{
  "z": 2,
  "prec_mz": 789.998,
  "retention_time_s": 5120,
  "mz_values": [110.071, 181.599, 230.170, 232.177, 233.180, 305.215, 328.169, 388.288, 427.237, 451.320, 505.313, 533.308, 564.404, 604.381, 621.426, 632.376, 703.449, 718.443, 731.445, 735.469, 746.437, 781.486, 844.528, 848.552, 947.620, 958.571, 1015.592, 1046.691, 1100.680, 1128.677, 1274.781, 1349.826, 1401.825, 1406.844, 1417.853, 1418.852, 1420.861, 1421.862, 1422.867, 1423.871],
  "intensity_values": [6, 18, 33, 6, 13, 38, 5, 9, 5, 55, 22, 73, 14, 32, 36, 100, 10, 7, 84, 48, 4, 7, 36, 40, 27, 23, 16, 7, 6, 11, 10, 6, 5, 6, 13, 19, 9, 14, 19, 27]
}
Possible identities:
#1 [TMTpro]-PMVVINGLK[TMTpro]: 99%
Bonds covered: 7 of 8
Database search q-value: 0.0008
Observed mass: 1577.981 Da
Residues whose order the peaks leave open: P1-M2
Assignments: 305.215 is cleaved tag | 451.320 is y1+ | 505.313 is a2+ | 533.308 is b2+ | 564.404 is y2+ | 604.381 is a3+ | 621.426 is y3+ | 632.376 is b3+ | 703.449 is a4+ | 718.443 is y4-NH3+ | 731.445 is b4+ | 735.469 is y4+ | 781.486 is prec-NH3++ | 844.528 is b5+ | 848.552 is y5+ | 947.620 is y6+ | 958.571 is b6+ | 1015.592 is b7+ | 1046.691 is y7+ | 1100.680 is a8+ | 1128.677 is b8+

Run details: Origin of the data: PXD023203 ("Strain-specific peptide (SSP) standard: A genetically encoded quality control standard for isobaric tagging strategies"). The sample comes from Mus musculus. The sample: material: liver; mixed channels: liver from 8 mouse strains (129S1/SvImJ, A/J, C57BL/6J, CAST/EiJ, NOD/ShiLtJ, NZO/HlLtJ, PWK/PhJ, WSB/EiJ). Proteolysis: trypsin. Tandem mass spectra were obtained on Orbitrap Eclipse by means of HCD fragmentation.